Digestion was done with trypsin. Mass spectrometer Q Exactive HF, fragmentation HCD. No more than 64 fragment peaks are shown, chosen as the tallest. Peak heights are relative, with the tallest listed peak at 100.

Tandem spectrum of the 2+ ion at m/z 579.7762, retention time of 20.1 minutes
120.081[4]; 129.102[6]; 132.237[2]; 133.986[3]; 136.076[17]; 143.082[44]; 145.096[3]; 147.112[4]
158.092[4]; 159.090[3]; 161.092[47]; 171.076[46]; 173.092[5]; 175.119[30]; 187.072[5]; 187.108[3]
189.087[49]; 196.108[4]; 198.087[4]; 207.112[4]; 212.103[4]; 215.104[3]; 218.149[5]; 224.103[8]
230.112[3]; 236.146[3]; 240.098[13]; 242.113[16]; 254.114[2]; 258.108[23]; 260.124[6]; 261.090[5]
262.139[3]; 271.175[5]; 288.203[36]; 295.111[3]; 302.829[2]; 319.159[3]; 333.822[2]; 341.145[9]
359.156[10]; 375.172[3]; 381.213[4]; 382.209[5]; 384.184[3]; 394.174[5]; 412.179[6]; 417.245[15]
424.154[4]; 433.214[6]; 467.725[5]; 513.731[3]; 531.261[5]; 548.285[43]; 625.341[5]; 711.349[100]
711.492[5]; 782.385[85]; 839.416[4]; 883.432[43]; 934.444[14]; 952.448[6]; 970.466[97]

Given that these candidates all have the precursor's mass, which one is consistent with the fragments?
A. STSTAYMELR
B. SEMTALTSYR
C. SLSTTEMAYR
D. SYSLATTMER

Answer: A
The b and y ions that match come to 9 for A, 1 for B, 1 for C and 2 for D.

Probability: 99%
Fragment annotation:
imm(Y) 136.076
internal TA-28 145.096
y1-17 158.092
a2 161.092
b2-18 171.076
internal TA 173.092
y1 175.119
b2 189.087
internal STA-18 242.113
b3-18 258.108
internal STA 260.124
internal ME 261.090
y2-17 271.175
y2 288.203
internal YM 295.111
b4-18 359.156
y3 417.245
internal YME 424.154
y7-18(2+) 433.214
y4-17 531.261
y4 548.285
y5 711.349
y6 782.385
y7 883.432
y8-18 952.448
y8 970.466